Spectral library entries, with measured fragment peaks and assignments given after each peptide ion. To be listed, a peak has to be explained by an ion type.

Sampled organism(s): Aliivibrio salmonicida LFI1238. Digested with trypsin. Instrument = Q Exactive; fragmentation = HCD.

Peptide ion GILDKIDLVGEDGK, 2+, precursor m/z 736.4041
102.055[50] [imm. E]
129.102[999] [y1-H2O]
130.086[123] [y1-NH3]
143.118[881] [a2]
147.113[190] [y1]
157.097[50] [internal VG]
171.113[581] [b2]
185.165[115] [internal LV-CO]
186.124[125] [y2-H2O]
187.071[56] [internal GE]
187.108[49] [y2-NH3]
201.123[70] [internal LD-CO]
204.134[664] [y2]
213.160[63] [internal LV]
229.118[159] [internal LD]
244.129[276] [internal DK]
284.197[129] [b3]
286.139[78] [internal VGE]
301.150[48] [y3-H2O]
319.161[310] [y3]
328.186[43] [internal DLV]
342.202[61] [internal ILD]
357.213[141] [internal LDK]
399.223[107] [b4]
430.192[36] [y4-H2O]
448.203[54] [y4]
470.297[76] [internal ILDK]
472.239[42] [internal DKID]
487.214[58] [y5-H2O]
505.225[510] [y5]
527.318[47] [b5]
537.296[107] [y10++]
594.809[65] [y11++]
604.293[194] [y6]
622.392[47] [b6-H2O]
640.402[135] [b6]
651.350[103] [y12++]
717.377[193] [y7]
727.396[33] [prec-H2O++]
727.898[40] [prec-H2O++ iso1]
755.429[81] [b7]
832.404[359] [y8]
868.513[38] [b8]
945.487[352] [y9]
967.580[40] [b9]
1073.582[100] [y10]
1188.611[139] [y11]
1301.697[57] [y12]
Assignment confidence: 99%